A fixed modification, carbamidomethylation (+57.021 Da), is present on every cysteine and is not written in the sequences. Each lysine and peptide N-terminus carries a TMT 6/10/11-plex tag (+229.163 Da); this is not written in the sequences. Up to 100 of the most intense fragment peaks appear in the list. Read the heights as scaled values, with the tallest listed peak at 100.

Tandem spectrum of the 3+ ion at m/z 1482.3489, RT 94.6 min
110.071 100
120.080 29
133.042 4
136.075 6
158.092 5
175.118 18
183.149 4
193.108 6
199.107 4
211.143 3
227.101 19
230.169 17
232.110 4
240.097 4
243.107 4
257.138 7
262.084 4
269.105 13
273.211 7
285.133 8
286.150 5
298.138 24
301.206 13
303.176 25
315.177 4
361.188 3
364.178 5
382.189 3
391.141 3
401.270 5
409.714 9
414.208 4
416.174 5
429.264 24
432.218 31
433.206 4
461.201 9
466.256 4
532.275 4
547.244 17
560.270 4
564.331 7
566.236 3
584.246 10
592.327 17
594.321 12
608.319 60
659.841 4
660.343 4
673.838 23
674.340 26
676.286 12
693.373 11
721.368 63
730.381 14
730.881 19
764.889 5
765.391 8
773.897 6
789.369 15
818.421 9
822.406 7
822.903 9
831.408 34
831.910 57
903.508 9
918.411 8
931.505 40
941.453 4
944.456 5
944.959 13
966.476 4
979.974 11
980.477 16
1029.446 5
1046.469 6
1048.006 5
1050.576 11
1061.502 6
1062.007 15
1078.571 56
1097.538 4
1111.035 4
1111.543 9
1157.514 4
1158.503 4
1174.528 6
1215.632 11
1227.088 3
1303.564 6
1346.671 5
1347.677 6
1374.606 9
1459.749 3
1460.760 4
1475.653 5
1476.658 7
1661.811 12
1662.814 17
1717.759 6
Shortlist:
* AQYEPLFHMLSDPEAYVFTCVNQTAEQQELEDEQR [99%]
Explained intensity: 90%
Cleavages seen: 29 of 34
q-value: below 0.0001
Order taken from the database: P13-E14, F18-V21, N22-Q23
Peak identities: 110.071 is imm(H); 721.368 is b4; 608.319 is b8^2; 831.910 is b12^2 isotope; 1078.571 is b7; 931.505 is b6; 831.408 is b12^2; 432.218 is y3; 120.080 is imm(F); 674.340 is b9^2 isotope; 303.176 is y2; 298.138 is internal PEA; 429.264 is b2; 673.838 is b9^2; 227.101 is internal EP; 730.881 is b10^2 isotope; 175.118 is y1; 230.169 is tag ion; 1662.814 is b12 isotope; 547.244 is y4; 592.327 is b3; 980.477 is b15^2 isotope; 1062.007 is b16^2 isotope; 789.369 is y6; 730.381 is b10^2; 269.105 is internal HM; 301.206 is b1; 1661.811 is b12; 676.286 is y5; 693.373 is a4; 979.974 is b15^2; 1050.576 is a7; 1215.632 is b8; 461.201 is internal PEAY; 1111.543 is b17^2 isotope; 818.421 is b5; 903.508 is a6; 1374.606 is y11; 822.903 is b12-NH3^2; 765.391 is b11-H2O^2 isotope; 285.133 is internal FH; 918.411 is y7; 822.406 is b12-H2O^2; 273.211 is a1; 1476.658 is y12 isotope; 564.331 is a3; 257.138 is internal FH-CO; 1174.528 is y9; 1347.677 is b9 isotope; 1061.502 is b16^2; 1717.759 is y14; 1303.564 is y10; 136.075 is imm(Y); 773.897 is b11^2; 1046.469 is y8; 764.889 is b11-H2O^2; 944.456 is b14^2; 1475.653 is y12; 416.174 is internal FHM; 401.270 is a2; 286.150 is y2-NH3; 1029.446 is y8-NH3; 158.092 is y1-NH3; 1346.671 is b9; 199.107 is internal EP-CO; 243.107 is internal NQ; 414.208 is y3-H2O; 1460.760 is b10 isotope; 183.149 is internal PL-CO; 560.270 is internal PEAYV; 262.084 is internal TC; 133.042 is imm(C(cam)); 1111.035 is b17^2; 211.143 is internal PL; 382.189 is internal HML; 1459.749 is b10

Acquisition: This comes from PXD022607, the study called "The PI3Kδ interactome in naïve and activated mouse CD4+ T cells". Organism of origin: Mus musculus. Experimental condition: material: CD4+ T cell blasts; extract: streptavidin affinity purification; mixed: p110δ-AviTag vs control pull-down, unstimulated vs TCR-stimulated. Proteolysis was carried out with trypsin. Fragmentation by HCD; spectra measured on Q Exactive Plus.